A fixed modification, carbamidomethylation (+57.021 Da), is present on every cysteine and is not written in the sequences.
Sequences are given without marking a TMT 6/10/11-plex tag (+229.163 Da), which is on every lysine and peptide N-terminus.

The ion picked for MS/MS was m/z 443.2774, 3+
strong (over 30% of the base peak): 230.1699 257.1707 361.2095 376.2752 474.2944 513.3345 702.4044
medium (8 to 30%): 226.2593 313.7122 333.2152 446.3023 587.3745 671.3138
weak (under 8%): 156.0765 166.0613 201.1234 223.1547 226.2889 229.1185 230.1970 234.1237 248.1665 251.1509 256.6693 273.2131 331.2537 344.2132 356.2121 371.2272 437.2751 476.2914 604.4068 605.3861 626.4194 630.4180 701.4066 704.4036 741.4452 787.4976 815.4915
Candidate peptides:
  MLLDLHK 70%
Peak labels: 201.12 [internal-LD-28] | 223.15 [internal-LH-28] | 229.12 [internal-LD] | 230.17 [tag ion] | 251.15 [internal-LH] | 257.17 [y_2^2] | 313.71 [y_3^2] | 333.22 [a_1] | 361.21 [b_1] | 371.23 [y_4^2] | 376.28 [y_1] | 437.28 [p-18^3] | 446.30 [a_2] | 474.29 [b_2] | 513.33 [y_2] | 587.37 [b_3] | 626.42 [y_3] | 702.40 [b_4] | 741.45 [y_4] | 787.50 [a_5] | 815.49 [b_5]

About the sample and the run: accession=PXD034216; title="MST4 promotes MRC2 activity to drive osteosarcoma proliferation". The sample comes from Homo sapiens. Sample details: strain: SaOS-2; material: osteosarcoma cells; tmt mix: MST4 overexpression and empty vector control, three replicates each. Proteins were cut into peptides with trypsin. Fragment spectra were generated by HCD and measured on Orbitrap Fusion.